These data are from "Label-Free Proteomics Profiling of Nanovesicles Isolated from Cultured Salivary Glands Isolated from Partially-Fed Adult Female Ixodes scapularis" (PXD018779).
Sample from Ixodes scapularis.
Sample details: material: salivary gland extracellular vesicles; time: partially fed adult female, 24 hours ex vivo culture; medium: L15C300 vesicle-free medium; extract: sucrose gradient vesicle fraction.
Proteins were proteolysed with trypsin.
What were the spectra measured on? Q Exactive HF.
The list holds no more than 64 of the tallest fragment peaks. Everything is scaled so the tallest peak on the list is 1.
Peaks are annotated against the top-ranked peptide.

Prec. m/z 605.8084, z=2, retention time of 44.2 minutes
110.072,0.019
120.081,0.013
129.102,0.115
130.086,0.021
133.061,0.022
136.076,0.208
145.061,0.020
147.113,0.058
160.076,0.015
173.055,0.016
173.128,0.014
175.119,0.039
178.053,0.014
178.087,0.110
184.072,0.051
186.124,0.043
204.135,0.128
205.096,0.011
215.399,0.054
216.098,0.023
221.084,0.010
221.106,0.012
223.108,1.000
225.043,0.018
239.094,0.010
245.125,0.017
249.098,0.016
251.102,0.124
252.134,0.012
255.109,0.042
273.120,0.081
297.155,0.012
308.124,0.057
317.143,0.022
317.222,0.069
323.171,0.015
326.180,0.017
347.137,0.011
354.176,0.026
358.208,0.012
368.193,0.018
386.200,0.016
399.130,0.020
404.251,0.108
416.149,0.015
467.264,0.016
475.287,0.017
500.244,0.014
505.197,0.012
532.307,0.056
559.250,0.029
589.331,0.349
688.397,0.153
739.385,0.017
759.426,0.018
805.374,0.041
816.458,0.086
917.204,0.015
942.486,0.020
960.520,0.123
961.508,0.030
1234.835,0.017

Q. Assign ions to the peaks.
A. y1-H2O at 129.102, y1-NH3 at 130.086, immonium Y at 136.076, internal GS at 145.061, y1 at 147.113, y2-H2O at 186.124, y2 at 204.135, internal SGA at 216.098, a2 at 223.108, b2 at 251.102, internal GSGA at 273.120, b3 at 308.124, y3 at 317.222, y4 at 404.251, y5 at 475.287, y6 at 532.307, y7 at 589.331, y8 at 688.397, y10 at 816.458, y12 at 960.520

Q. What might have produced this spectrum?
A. SYGSGAVGGASLGK 0.99

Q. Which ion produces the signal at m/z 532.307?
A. The identity of the m/z 532.307 peak is y6: the last 6 residues (GASLGK), charge 1+.

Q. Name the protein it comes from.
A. Putative secreted protein (A0A4D5RVE2), residues 78 to 91; number of other genes with the same peptide: 1.

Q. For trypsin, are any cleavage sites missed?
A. Zero.